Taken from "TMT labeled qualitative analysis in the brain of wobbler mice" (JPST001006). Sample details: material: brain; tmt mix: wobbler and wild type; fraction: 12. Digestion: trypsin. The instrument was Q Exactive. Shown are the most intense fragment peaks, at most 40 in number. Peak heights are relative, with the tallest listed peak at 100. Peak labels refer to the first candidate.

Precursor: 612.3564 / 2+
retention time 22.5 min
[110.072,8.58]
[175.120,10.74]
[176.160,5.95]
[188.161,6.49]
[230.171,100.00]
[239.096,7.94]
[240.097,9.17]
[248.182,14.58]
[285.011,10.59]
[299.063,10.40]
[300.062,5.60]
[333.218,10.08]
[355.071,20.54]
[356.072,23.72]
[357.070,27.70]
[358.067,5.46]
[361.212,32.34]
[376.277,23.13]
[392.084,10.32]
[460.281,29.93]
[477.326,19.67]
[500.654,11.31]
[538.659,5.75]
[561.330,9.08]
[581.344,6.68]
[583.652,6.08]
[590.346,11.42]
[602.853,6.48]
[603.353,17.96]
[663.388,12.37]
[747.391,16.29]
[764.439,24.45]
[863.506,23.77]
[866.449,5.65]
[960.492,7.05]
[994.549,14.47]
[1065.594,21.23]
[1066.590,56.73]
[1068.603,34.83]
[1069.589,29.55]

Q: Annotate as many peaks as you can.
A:
230.171	cleaved tag
361.212	b1
460.281	b2
764.439	y5
863.506	y6
376.277	y1
477.326	y2
603.353	p-H2O^2
747.391	b5
663.388	y4
333.218	a1
561.330	b3

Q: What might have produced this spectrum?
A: [TMT6plex]-MVTGETK[TMT6plex] (98%)

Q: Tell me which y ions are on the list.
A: y1, y2, y4, y5 and y6.

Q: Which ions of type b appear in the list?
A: b1, b2, b3 and b5.

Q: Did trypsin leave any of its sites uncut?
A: No, none.

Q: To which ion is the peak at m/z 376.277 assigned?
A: The annotation at m/z 376.277 is y1, which stands for the last residue (K), charge 1+.